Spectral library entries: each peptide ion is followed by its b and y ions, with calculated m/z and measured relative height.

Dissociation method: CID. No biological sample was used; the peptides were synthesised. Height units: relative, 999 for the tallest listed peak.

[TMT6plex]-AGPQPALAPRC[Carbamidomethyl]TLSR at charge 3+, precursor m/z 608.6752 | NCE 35
175.1190 35 y1
301.2073 158 b1
358.2288 245 b2
375.2350 35 y3
445.2373 105 y7^2
455.2816 35 b3
476.2827 35 y4
480.7558 70 y8^2
537.2979 35 y9^2
572.8164 35 y10^2
583.3401 999 b4
594.8561 175 b10^2
621.3428 140 y11^2
636.3134 105 y5
674.8715 35 b11^2
685.3721 35 y12^2
725.3953 123 b12^2
733.8984 368 y13^2
751.4300 350 b6
762.4092 754 y14^2
781.9374 298 b13^2
825.4534 771 b14^2
864.5141 123 b7
889.4672 35 y7
935.5512 140 b8

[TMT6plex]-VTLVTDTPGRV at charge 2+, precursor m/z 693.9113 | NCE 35
329.2386 80 b1
428.2616 40 y4
430.2863 140 b2
529.3093 799 y5
529.7957 30 y10^2
543.3704 100 b3
635.3718 110 b10^2
642.4388 150 b4
644.3362 669 y6
743.4865 40 b5
745.3839 70 y7
844.4523 70 y8
858.5134 999 b6
957.5364 40 y9
959.5611 120 b7
1058.5841 170 y10

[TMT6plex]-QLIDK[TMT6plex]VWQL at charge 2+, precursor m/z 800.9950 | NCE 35
358.2288 70 b1
446.2398 10 y3
471.3128 110 b2
528.8445 130 b5^2
545.3082 10 y4
565.8422 40 y7^2
578.3787 330 b6^2
584.3969 90 b3
622.3842 130 y8^2
671.4184 440 b7^2
699.4238 310 b4
735.4477 999 b8^2
902.5661 330 y5
1017.5930 120 y6
1056.6818 20 b5
1130.6771 70 y7
1155.7501 50 b6
1243.7612 60 y8
1341.8295 30 b7

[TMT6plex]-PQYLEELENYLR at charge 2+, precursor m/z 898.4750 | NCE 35
288.2030 30 y2
327.2230 10 b1
451.2664 70 y3
455.2816 370 b2
468.7429 20 y7^2
565.3093 639 y4
618.3448 490 b3
671.3379 20 y10^2
694.3519 160 y5
731.4290 519 b4
735.3672 20 y11^2
807.4359 659 y6
860.4716 819 b5
936.4785 450 y7
989.5141 999 b6
1065.5211 380 y8
1102.5981 360 b7
1178.6052 420 y9
1231.6407 659 b8
1341.6685 310 y10
1345.6837 240 b9
1469.7271 70 y11
1508.7471 170 b10
1621.8311 220 b11

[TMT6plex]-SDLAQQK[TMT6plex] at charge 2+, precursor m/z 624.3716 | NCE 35
317.2022 100 b1
376.2757 300 y1
432.2292 999 b2
466.2741 20 y6^2
504.3343 270 y2
545.3132 360 b3
616.3503 350 b4
632.3929 140 y3
703.4300 320 y4
744.4089 230 b5
816.5141 769 y5
872.4675 170 b6
931.5410 140 y6

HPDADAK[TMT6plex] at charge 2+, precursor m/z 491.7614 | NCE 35
235.1190 839 b2
350.1459 20 b3
376.2757 70 y1
421.1830 30 b4
423.2319 999 y6^2
447.3128 280 y2
536.2100 80 b5
562.3398 70 y3
607.2471 30 b6
633.3769 280 y4
748.4039 989 y5
845.4566 110 y6

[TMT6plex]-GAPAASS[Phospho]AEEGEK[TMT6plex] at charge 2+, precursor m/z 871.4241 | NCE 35
287.1917 220 b1
358.2288 829 b2
376.2757 579 y1
446.2347 60 y6^2
455.2816 50 b3
505.3183 190 y2
526.3187 350 b4
529.7339 10 y7^2
562.3398 719 y3
573.2499 80 y8^2
597.3558 320 b5
608.7684 30 y9^2
644.2870 140 y10^2
684.3878 440 b6
691.3824 519 y4
692.8134 180 y11^2
728.3319 100 y12^2
820.4250 350 y5
851.3862 100 b7
891.4621 999 y6
922.4233 20 b8
1051.4658 270 b9
1058.4604 100 y7
1145.4924 110 y8
1180.5084 320 b10
1216.5295 110 y9
1237.5299 130 b11
1287.5667 460 y10
1366.5725 360 b12
1384.6195 619 y11
1455.6566 60 y12

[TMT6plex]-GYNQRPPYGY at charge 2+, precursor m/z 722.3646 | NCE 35
287.1917 60 b1
402.1660 10 y3
424.7325 90 b5^2
450.2550 120 b2
473.2588 20 b6^2
499.2187 90 y4
521.7852 20 b7^2
564.2979 120 b3
596.2715 999 y5
603.3169 729 b8^2
631.8276 200 b9^2
692.3565 160 b4
752.3726 70 y6
848.4576 380 b5
880.4312 50 y7
994.4741 120 y8
1157.5375 70 y9

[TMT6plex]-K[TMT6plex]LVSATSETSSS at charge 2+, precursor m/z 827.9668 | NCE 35
381.1616 10 y4
529.8524 180 b6^2
573.3683 140 b7^2
587.4281 100 b1
597.2362 20 y6
637.8896 829 b8^2
688.4135 999 b9^2
698.2839 40 y7
700.5121 120 b2
731.9295 659 b10^2
769.3210 30 y8
775.4455 579 b11^2
799.5806 240 b3
856.3530 20 y9
886.6126 70 b4
957.6497 130 b5
1058.6974 90 b6
1145.7294 50 b7
1274.7720 80 b8
1375.8197 20 b9
1462.8517 10 b10

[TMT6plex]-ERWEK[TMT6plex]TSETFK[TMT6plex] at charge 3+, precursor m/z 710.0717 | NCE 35
312.6996 25 y3^2
359.2128 125 b1
376.2757 437 y1
377.2209 87 y4^2
415.7216 87 b4^2
471.2607 12 y6^2
515.3139 200 b2
523.3442 312 y2
594.3505 200 b5^2
624.3918 725 y3
644.8743 137 b6^2
649.8896 924 y7^2
688.3903 999 b7^2
714.4109 25 y8^2
752.9116 675 b8^2
753.4344 725 y4
803.4355 262 b9^2
807.4506 862 y9^2
830.4358 400 b4
840.4664 325 y5
876.9697 250 b10^2
885.5012 649 y10^2
941.5141 387 y6
1187.6937 12 b5
1288.7413 12 b6
1298.7720 50 y7
1504.8160 25 b8
1613.8939 12 y9

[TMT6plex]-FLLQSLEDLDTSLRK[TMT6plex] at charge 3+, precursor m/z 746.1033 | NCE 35
323.2341 10 y3^2
366.7501 20 y4^2
376.2757 140 y1
377.2386 180 b1
417.2740 999 y5^2
474.7874 30 y6^2
490.3227 210 b2
531.3295 450 y7^2
532.3768 340 y2
603.4067 190 b3
645.4609 20 y3
653.3642 40 y9^2
709.9062 30 y10^2
731.4653 140 b4
732.4929 60 y4
753.4222 170 y11^2
817.4515 140 y12^2
818.4974 130 b5
833.5406 100 y5
873.9936 180 y13^2
931.0171 390 b14^2
931.5814 230 b6
948.5676 50 y6
1060.6240 100 b7
1061.6516 110 y7
1175.6510 320 b8
1176.6786 210 y8
1288.7350 30 b9
1305.7212 30 y9
1403.7620 200 b10
1418.8052 10 y10
1505.8373 20 y11

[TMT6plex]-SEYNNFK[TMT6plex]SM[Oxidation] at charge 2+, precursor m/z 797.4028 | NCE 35
317.2022 55 b1
446.2448 278 b2
609.3082 111 b3
610.3431 55 y3
671.3638 833 b7^2
714.8798 500 b8^2
757.4116 999 y4
837.3940 111 b5
984.4624 111 b6
985.4974 111 y6
1148.5608 111 y7

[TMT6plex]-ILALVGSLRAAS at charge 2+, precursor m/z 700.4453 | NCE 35
302.6743 10 y6^2
343.2543 639 b1
404.2252 40 y4
456.3383 490 b2
517.3093 60 y5
527.3754 569 b3
529.3218 40 y11^2
576.8870 739 b9^2
604.3413 340 y6
612.4055 470 b10^2
640.4595 739 b4
647.9241 999 b11^2
661.3628 629 y7
739.5280 509 b5
760.4312 440 y8
796.5494 190 b6
873.5153 410 y9
883.5814 130 b7
944.5524 609 y10
996.6655 50 b8
1057.6365 889 y11
1152.7666 20 b9